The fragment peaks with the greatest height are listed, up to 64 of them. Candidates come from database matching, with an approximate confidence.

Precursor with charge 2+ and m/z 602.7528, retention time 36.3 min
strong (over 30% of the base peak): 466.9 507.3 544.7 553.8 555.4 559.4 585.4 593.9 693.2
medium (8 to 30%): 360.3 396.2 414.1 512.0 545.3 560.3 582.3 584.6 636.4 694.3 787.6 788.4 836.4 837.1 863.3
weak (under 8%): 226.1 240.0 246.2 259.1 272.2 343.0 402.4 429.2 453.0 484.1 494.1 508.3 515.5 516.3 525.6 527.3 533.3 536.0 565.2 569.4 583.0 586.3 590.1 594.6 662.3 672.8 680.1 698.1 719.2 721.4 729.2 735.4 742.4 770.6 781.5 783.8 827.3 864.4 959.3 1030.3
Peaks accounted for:
y2 246.2
y3-NH3 343.0
y3 360.3
b5-H3PO4 414.1
y9-H3PO4++ 466.9
a5 484.1
b5-H2O 494.1
y4 507.3
y4 iso1 508.3
b5 512.0
prec-H3PO4++ 553.8
y10++ 559.4
prec-H2O++ 593.9
y5 636.4
b7-H2O 680.1
y6 693.2
y6 iso1 694.3
b7 698.1
b8-H2O 827.3
y8 863.3
y8 iso1 864.4
b9 959.3
Possible sequences:
- SSS[Phospho]GLGEFNAR 90%
Error: -0.9 ppm
Intensity explained: 53%
Backbone bonds with an ion: 7 of 10
Protein's organism: Mus musculus
Precursor neutral mass: 1203.491 Da
Order taken from the database: S2-S3, G4-L5, A10-R11

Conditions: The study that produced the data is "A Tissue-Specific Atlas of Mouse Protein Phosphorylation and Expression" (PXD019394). The sample was prepared from Mus musculus. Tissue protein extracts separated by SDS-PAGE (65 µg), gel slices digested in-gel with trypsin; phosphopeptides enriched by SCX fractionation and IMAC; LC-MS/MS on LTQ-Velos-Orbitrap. Sample details: run type: fraction series; material: testis; extract: phosphopeptides, SCX-IMAC enrichment; fraction: 4. The digestion used trypsin. Fragmentation used: CID. Fragment m/z values are accurate only to about 0.5.